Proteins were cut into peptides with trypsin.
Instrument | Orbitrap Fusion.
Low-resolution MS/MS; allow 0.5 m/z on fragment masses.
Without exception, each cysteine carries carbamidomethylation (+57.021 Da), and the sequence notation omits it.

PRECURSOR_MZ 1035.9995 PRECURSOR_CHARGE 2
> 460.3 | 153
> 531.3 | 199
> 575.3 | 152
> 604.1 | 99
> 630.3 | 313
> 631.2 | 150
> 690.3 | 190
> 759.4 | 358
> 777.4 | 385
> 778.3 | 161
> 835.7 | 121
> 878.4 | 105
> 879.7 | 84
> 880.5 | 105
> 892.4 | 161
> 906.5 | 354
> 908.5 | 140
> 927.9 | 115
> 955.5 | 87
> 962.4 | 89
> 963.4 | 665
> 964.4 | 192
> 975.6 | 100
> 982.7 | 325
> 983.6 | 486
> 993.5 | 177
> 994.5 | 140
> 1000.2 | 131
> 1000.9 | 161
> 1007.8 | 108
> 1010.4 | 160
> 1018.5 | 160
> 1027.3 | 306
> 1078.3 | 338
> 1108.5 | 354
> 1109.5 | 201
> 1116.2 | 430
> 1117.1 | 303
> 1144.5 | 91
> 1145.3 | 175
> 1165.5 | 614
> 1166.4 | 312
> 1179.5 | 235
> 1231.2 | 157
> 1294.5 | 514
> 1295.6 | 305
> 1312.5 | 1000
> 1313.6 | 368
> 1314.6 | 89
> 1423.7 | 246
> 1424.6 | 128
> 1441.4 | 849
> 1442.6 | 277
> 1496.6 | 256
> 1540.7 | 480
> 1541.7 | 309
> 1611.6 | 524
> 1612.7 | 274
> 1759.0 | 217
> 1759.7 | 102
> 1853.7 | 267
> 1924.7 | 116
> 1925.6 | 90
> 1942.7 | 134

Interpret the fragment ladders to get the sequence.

With m/z 1035.9995 and charge 2+, the precursor has a neutral mass of 2069.984 Da.

Starting from water plus a proton (19.018), the y series reads from the C-terminus:
y? 575.3: +556.3 = a stretch that the mass alone does not identify
y? 690.3: +115.0 = D
y? 777.4: +87.1 = S
y? 892.4: +115.0 = D
y? 963.4: +71.0 = A
y? 1078.3: +114.9 = D
y? 1165.5: +87.2 = S
y? 1312.5: +147.0 = F
y? 1441.4: +128.9 = E
y? 1540.7: +99.3 = V
y? 1611.6: +70.9 = A
From the last y ion to the intact peptide (MH+): 459.4 = a stretch that the mass alone does not identify

Series: b; read from: N-terminus; start: a proton (1.007):
b? 531.3: +530.3 = a stretch that the mass alone does not identify
b? 630.3: +99.0 = V
b? 759.4: +129.1 = E
b? 906.5: +147.1 = F
b? 993.5: +87.0 = S
b? 1108.5: +115.0 = D
b? 1179.5: +71.0 = A
b? 1294.5: +115.0 = D
b? 1496.6: +202.1 = a gap (could be A + M, or D + S, or T + T, in either order)
b? 1853.7: +357.1 = a stretch that the mass alone does not identify
b? 1924.7: +71.0 = A
(MH+ - H2O) less the final b ion: 128.3 = K/Q

What the steps support is [459.4]AVEFSDADSD[357.1]A(K/Q); they leave the rest open.

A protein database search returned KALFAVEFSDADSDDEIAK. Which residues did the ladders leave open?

- KALF: calculated 459.285, observed 459.4
- DEI: calculated 357.154, observed 357.1
The whole peptide comes to 2069.979 Da, against 2069.984 measured.

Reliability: firm, 99%
Fragment matches: {"y5": 575.3, "y6 +D": 690.3, "y7 +S": 777.4, "y8 +D": 892.4, "y9 +A": 963.4, "y10 +D": 1078.3, "y11 +S": 1165.5, "y12 +F": 1312.5, "y13 +E": 1441.4, "y14 +V": 1540.7, "y15 +A": 1611.6, "b5": 531.3, "b6 +V": 630.3, "b7 +E": 759.4, "b8 +F": 906.5, "b9 +S": 993.5, "b10 +D": 1108.5, "b11 +A": 1179.5, "b12 +D": 1294.5, "b14 +SD": 1496.6, "b17 +DEI": 1853.7, "b18 +A": 1924.7, "a8": 878.4, "b4 or y4": 460.3, "precursor-H2O^2+": 1027.3, "b6 M+1": 631.2, "y7 M+1": 778.3, "y9 M+1": 964.4, "b9 M+1": 994.5, "b10 M+1": 1109.5, "y11 M+1": 1166.4, "b12 M+1": 1295.6, "y12 M+1": 1313.6, "y13 M+1": 1442.6, "y14 M+1": 1541.7, "y15 M+1": 1612.7, "b18 M+1": 1925.6}